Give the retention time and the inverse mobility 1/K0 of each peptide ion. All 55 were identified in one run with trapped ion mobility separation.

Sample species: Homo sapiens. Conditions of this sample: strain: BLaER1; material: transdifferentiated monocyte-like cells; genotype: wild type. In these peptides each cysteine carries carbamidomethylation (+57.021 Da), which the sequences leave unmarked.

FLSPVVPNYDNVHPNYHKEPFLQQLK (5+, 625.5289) RT 68.7 min; 1/K0 = 0.878
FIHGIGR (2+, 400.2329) RT 9.1 min; 1/K0 = 0.765
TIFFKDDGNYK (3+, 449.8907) RT 35.4 min; 1/K0 = 0.775
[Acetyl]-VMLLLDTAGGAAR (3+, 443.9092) RT 48.7 min; 1/K0 = 0.755
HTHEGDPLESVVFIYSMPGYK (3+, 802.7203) RT 80.5 min; 1/K0 = 0.943
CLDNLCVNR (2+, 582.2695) RT 30.0 min; 1/K0 = 0.893
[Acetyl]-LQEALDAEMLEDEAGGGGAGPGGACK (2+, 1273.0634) RT 76.1 min; 1/K0 = 1.292
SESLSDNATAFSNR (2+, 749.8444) RT 32.2 min; 1/K0 = 1.005
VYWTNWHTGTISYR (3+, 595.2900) RT 60.6 min; 1/K0 = 0.835
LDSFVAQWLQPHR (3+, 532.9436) RT 76.0 min; 1/K0 = 0.793
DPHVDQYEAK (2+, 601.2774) RT 10.6 min; 1/K0 = 0.911
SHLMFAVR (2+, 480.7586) RT 30.0 min; 1/K0 = 0.839
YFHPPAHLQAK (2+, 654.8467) RT 17.7 min; 1/K0 = 0.974
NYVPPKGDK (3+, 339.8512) RT 5.8 min; 1/K0 = 0.705
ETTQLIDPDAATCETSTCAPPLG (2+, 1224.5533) RT 73.1 min; 1/K0 = 1.283
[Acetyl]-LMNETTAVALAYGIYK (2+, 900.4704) RT 88.5 min; 1/K0 = 1.232
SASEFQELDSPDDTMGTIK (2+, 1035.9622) RT 63.9 min; 1/K0 = 1.180
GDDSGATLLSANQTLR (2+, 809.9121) RT 50.2 min; 1/K0 = 1.034
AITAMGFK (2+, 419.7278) RT 34.9 min; 1/K0 = 0.743
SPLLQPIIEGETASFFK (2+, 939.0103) RT 87.6 min; 1/K0 = 1.121
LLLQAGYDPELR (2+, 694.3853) RT 64.4 min; 1/K0 = 1.006
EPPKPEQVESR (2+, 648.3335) RT 8.2 min; 1/K0 = 0.931
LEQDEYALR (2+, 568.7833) RT 26.8 min; 1/K0 = 0.893
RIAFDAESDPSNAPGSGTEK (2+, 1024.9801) RT 28.3 min; 1/K0 = 1.142
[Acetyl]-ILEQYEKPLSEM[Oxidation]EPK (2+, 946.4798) RT 52.9 min; 1/K0 = 1.117
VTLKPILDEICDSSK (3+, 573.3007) RT 70.4 min; 1/K0 = 0.834
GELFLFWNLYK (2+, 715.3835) RT 90.4 min; 1/K0 = 0.963
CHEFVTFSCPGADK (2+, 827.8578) RT 38.7 min; 1/K0 = 1.037
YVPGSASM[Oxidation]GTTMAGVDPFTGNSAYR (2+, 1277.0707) RT 67.6 min; 1/K0 = 1.282
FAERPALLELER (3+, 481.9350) RT 54.1 min; 1/K0 = 0.800
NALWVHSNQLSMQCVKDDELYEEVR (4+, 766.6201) RT 69.1 min; 1/K0 = 0.958
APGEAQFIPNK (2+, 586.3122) RT 31.8 min; 1/K0 = 0.890
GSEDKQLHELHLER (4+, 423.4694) RT 21.4 min; 1/K0 = 0.752
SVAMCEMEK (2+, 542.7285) RT 17.7 min; 1/K0 = 0.860
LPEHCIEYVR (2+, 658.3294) RT 26.2 min; 1/K0 = 0.973
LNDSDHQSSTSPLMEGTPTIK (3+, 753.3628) RT 43.3 min; 1/K0 = 0.901
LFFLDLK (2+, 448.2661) RT 81.7 min; 1/K0 = 0.816
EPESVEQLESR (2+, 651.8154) RT 28.2 min; 1/K0 = 0.928
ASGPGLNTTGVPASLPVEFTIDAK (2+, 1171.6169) RT 83.2 min; 1/K0 = 1.250
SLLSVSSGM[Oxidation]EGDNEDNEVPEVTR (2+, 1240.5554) RT 60.6 min; 1/K0 = 1.239
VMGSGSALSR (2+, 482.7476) RT 12.7 min; 1/K0 = 0.831
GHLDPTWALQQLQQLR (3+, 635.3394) RT 84.1 min; 1/K0 = 0.824
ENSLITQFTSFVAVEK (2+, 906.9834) RT 88.2 min; 1/K0 = 1.129
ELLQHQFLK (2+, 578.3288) RT 37.1 min; 1/K0 = 0.893
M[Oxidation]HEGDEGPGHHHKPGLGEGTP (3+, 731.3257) RT 7.2 min; 1/K0 = 0.884
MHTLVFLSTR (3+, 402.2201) RT 49.9 min; 1/K0 = 0.710
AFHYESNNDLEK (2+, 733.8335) RT 18.9 min; 1/K0 = 1.010
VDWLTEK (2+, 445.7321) RT 39.4 min; 1/K0 = 0.779
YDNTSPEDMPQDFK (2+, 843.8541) RT 43.2 min; 1/K0 = 1.048
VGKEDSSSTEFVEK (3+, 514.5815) RT 13.0 min; 1/K0 = 0.756
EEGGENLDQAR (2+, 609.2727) RT 9.6 min; 1/K0 = 0.876
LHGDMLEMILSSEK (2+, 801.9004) RT 77.2 min; 1/K0 = 1.058
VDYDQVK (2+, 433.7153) RT 12.4 min; 1/K0 = 0.777
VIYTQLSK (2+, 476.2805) RT 23.9 min; 1/K0 = 0.832
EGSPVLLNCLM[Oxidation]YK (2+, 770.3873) RT 66.4 min; 1/K0 = 1.033